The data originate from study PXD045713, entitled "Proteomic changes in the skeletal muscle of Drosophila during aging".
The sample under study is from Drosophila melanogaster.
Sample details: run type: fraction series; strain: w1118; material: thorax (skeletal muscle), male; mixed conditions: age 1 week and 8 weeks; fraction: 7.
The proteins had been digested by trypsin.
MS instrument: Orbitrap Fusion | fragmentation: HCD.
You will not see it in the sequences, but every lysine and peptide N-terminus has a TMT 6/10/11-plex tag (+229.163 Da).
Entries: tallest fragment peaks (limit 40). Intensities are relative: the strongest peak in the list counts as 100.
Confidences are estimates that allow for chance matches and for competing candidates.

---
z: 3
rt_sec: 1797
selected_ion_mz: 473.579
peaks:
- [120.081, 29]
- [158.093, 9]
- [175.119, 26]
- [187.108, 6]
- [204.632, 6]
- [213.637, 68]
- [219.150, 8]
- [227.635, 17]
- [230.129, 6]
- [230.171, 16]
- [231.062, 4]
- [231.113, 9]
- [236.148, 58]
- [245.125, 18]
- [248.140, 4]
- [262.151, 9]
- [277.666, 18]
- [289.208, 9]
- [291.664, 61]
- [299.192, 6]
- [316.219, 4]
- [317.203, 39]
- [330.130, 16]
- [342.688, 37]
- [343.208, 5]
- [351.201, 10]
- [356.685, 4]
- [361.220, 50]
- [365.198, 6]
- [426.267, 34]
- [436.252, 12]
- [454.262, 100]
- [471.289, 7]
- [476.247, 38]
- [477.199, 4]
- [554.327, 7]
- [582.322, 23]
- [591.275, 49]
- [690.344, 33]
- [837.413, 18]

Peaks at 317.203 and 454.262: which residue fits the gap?
A difference of 137.059 is observed; it matches histidine (H), residue mass 137.059.

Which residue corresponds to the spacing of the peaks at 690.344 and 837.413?
A residue mass of 147.068, that of phenylalanine (F), matches the observed gap of 147.069.

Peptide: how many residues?
It contains 10 residues.

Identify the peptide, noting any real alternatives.
SHQFVDDVSR (prob. 99%)

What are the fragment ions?
y1 = 175.119 | y2 = 262.151 | y3 = 361.220 | y4 = 476.247 | y5 = 591.275 | y6 = 690.344 | y7 = 837.413 | b1 = 317.203 | b2 = 454.262 | b2^2 = 227.635 | b3 = 582.322 | b3^2 = 291.664 | b4^2 = 365.198 | y1-17 = 158.093 | y2-17 = 245.125 | y3-18 = 343.208 | b2-18 = 436.252 | b4-17^2 = 356.685 | a1 = 289.208 | a2 = 426.267 | a3 = 554.327 | internal-VS = 187.108 | internal-DD = 231.062 | internal-VDD = 330.130 | internal-FVDD = 477.199 | imm F = 120.081 | cleaved tag = 230.171